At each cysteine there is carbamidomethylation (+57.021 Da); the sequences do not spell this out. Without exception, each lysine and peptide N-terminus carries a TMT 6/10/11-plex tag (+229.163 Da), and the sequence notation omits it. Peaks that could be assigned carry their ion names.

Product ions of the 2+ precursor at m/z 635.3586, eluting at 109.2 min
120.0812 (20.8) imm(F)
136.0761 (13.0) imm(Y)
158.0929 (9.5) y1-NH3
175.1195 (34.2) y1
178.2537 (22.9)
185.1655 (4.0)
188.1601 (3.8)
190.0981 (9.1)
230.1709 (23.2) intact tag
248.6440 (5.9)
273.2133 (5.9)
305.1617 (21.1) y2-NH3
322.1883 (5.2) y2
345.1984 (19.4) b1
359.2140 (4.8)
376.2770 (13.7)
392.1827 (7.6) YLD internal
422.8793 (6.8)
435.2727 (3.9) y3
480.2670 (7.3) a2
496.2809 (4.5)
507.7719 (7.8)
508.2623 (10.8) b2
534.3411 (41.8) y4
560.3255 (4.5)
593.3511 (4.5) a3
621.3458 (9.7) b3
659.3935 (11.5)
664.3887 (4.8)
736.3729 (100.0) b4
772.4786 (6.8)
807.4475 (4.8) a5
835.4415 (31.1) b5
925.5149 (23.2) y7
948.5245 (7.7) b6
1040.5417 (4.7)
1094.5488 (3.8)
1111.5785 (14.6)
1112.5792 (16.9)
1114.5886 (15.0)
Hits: {"DYLDVIFR": "99%"}
PTMs: only the fixed ones; Formula: C57[13C]4H93N12[15N]O16; Calculated monoisotopic mass: 1268.6968 Da; Mass error: +4.6 ppm; Intensity explained: 70%; Bond coverage: 7 of 7; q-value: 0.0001; From protein: Prokaryotic membrane lipoprotein lipid attachment site profile (Dhaf_1643, B8FPG4); Observed mass: 1268.703 Da; Residues whose order the peaks leave open: none

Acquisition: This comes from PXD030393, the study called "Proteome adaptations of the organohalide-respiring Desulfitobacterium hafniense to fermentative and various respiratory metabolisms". The sample is from Desulfitobacterium hafniense DCB-2. Conditions of this sample: strain: DCB-2; material: cells; extract: OFF-Gel peptide fraction; fraction: 01. Protease: trypsin. Spectra were recorded on Orbitrap Fusion Lumos using HCD fragmentation.